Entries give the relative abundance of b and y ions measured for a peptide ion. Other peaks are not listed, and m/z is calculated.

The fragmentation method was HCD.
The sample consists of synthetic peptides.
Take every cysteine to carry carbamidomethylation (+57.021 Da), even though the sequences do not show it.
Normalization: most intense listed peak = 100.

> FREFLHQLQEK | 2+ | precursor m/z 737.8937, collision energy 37
[147.1128,13%] (y1);
[276.1554,12%] (y2);
[304.1768,7%] (b2);
[404.2140,10%] (y3);
[415.7190,35%] (b6++);
[433.2194,7%] (b3);
[479.7483,100%] (b7++);
[517.2980,14%] (y4);
[536.2903,28%] (b8++);
[580.2878,12%] (b4);
[600.3196,13%] (b9++);
[645.3566,6%] (y5);
[664.8409,6%] (b10++);
[693.3719,43%] (b5);
[782.4155,8%] (y6);
[830.4308,65%] (b6);
[895.4996,3%] (y7);
[958.4894,28%] (b7);
[1071.5735,12%] (b8);
[1171.6106,8%] (y9);
[1199.6320,8%] (b9);
[1328.6746,3%] (b10)

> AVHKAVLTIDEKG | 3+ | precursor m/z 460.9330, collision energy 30
[171.1128,26%] (b2);
[204.1343,47%] (y2);
[281.1476,11%] (y5++);
[303.6897,12%] (b6++);
[308.1717,41%] (b3);
[331.6714,8%] (y6++);
[333.1768,59%] (y3);
[360.2318,18%] (b7++);
[410.7556,13%] (b8++);
[436.2667,25%] (b4);
[448.2038,100%] (y4);
[507.3038,35%] (b5);
[524.8111,11%] (b10++);
[537.3137,8%] (y10++);
[561.2878,66%] (y5);
[605.8431,41%] (y11++);
[606.3722,64%] (b6);
[662.3356,74%] (y6);
[719.4563,19%] (b7);
[775.4196,12%] (y7);
[820.5040,14%] (b8);
[945.5251,10%] (y9)

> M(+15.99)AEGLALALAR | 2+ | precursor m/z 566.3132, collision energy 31
[175.1190,10%] (y1);
[219.0798,60%] (b2);
[246.1561,9%] (y2);
[348.1224,35%] (b3);
[359.2401,11%] (y3);
[405.1439,11%] (b4);
[430.2773,31%] (y4);
[518.2279,5%] (b5);
[543.3613,37%] (y5);
[589.2650,4%] (b6);
[614.3984,79%] (y6);
[702.3491,1%] (b7);
[727.4825,20%] (y7);
[773.3862,1%] (b8);
[784.5040,100%] (y8);
[913.5466,67%] (y9);
[984.5837,18%] (y10)

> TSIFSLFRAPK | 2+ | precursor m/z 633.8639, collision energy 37
[147.1128,6%] (y1);
[189.0870,39%] (b2);
[244.1656,19%] (y2);
[302.1711,11%] (b3);
[315.2027,7%] (y3);
[366.2318,2%] (y6++);
[409.7478,4%] (y7++);
[449.2395,2%] (b4);
[471.3038,11%] (y4);
[483.2820,14%] (y8++);
[539.8240,5%] (y9++);
[583.3400,4%] (y10++);
[618.3722,35%] (y5);
[731.4563,29%] (y6);
[818.4883,99%] (y7);
[952.5251,7%] (b8);
[965.5567,100%] (y8);
[1023.5622,3%] (b9);
[1078.6407,13%] (y9);
[1165.6729,3%] (y10)

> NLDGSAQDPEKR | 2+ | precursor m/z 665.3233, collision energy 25
[175.1190,18%] (y1);
[228.1343,54%] (b2);
[303.2139,45%] (y2);
[343.1612,15%] (b3);
[400.1827,7%] (b4);
[465.7356,3%] (y8++);
[487.2147,11%] (b5);
[494.2463,100%] (y9++);
[529.3093,90%] (y4);
[551.7598,61%] (y10++);
[558.2518,8%] (b6);
[608.3018,24%] (y11++);
[644.3362,24%] (y5);
[686.3104,5%] (b7);
[772.3948,24%] (y6);
[801.3373,49%] (b8);
[843.4319,29%] (y7);
[930.4639,14%] (y8);
[987.4854,50%] (y9);
[1027.4327,17%] (b10);
[1102.5123,92%] (y10);
[1155.5277,3%] (b11)